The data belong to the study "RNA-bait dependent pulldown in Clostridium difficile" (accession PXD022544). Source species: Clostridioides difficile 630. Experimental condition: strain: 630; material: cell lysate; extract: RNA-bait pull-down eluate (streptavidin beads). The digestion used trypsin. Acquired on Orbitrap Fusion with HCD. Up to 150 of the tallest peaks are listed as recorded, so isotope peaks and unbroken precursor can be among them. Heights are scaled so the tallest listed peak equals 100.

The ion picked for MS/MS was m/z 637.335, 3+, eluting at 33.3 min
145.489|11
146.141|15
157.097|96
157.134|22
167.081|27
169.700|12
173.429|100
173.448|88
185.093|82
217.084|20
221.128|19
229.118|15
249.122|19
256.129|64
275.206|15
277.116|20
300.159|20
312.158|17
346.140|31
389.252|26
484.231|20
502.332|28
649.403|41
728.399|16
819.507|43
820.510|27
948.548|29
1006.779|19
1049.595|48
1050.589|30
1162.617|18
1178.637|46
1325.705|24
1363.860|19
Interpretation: [Acetyl]-AAALDTFETEGLFLNKK
Assignment confidence: fairly high, 85%
Mods: acetylation on the N-terminus
Bonds covered: 12 of 16
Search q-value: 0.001
Ions assigned:
157.097: a2
167.081: b2-18
185.093: b2
221.128: int. TF-28
229.118: int. LD
249.122: int. TF
256.129: b3
275.206: y2
277.116: int. FE
389.252: y3
484.231: b5
502.332: y4
649.403: y5
819.507: y7
820.510: y7 M+1
948.548: y8
1049.595: y9
1050.589: y9 M+1
1178.637: y10
1325.705: y11